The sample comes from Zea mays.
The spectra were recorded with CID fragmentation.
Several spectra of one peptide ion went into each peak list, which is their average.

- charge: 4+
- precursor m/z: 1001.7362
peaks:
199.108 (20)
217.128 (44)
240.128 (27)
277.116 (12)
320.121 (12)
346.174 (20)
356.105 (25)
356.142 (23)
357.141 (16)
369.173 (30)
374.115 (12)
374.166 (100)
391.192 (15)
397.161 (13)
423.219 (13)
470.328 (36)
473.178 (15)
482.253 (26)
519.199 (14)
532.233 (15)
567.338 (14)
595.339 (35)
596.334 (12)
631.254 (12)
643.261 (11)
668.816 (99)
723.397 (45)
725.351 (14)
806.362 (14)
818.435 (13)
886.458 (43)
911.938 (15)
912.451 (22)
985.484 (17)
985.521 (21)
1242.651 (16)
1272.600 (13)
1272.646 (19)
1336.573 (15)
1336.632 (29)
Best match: QKELLQYVGTVEEDMVDGFPFEIPEEYSNM(ox)PLLK
P(correct): 0.60
Fragment assignments: 470.328 = y4; 818.435 = y7; 1336.632 = y11; 668.816 = y11^2; 725.351 = y12^2; 911.938 = y15^2; 985.484 = y16^2; 1272.646 = y11-CH4SO; 240.128 = b2-NH3; 369.173 = b3-NH3; 482.253 = b4-NH3; 595.339 = b5-NH3; 723.397 = b6-NH3; 886.458 = b7-NH3; 985.521 = b8-NH3; 1242.651 = b11-NH3; 277.116 = internal FE; 320.121 = internal DGF; 356.105 = internal EED-H2O; 356.142 = internal PEE; 374.115 = internal EED; 374.166 = internal PFE; 391.192 = internal QYV; 473.178 = internal VEED; 519.199 = internal PEEY; 596.334 = b5-NH3 iso1; 912.451 = y15^2 iso1